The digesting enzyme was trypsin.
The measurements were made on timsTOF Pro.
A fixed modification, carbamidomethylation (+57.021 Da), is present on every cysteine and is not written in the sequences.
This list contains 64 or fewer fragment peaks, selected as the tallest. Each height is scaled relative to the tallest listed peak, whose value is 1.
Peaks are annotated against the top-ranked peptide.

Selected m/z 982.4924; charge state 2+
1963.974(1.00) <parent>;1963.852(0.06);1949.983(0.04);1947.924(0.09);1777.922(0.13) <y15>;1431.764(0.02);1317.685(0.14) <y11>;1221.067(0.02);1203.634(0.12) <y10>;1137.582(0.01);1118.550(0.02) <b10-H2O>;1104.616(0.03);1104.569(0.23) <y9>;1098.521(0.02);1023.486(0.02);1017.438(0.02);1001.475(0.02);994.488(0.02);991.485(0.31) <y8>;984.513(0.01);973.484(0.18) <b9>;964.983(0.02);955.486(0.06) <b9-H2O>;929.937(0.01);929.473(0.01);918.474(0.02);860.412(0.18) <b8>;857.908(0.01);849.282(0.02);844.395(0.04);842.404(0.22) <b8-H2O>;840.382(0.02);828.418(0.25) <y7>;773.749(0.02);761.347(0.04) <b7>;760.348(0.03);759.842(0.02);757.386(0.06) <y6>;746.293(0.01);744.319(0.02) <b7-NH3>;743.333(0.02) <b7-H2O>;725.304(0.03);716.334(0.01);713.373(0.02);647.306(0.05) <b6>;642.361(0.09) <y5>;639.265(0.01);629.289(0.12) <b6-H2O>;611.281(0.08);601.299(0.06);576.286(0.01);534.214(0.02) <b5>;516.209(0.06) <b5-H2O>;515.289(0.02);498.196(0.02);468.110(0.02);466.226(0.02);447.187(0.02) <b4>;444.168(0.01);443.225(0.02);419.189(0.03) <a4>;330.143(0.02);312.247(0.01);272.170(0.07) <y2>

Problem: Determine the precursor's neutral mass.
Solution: Using (m/z − 1.00728) × 2, the mass is 1962.970 Da.

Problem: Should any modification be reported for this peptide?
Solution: No, nothing to report.

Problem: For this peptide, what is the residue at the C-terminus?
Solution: R (arginine).

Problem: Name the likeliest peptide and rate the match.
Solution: EGPYSINVLYADQEIPR (almost certain)

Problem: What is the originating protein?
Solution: Filamin A (flna, A0A8C7P4Z3, Oncorhynchus mykiss), residues 1446 to 1462; the same sequence is also encoded elsewhere (other genes: 10).

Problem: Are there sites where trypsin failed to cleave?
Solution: The peptide contains none.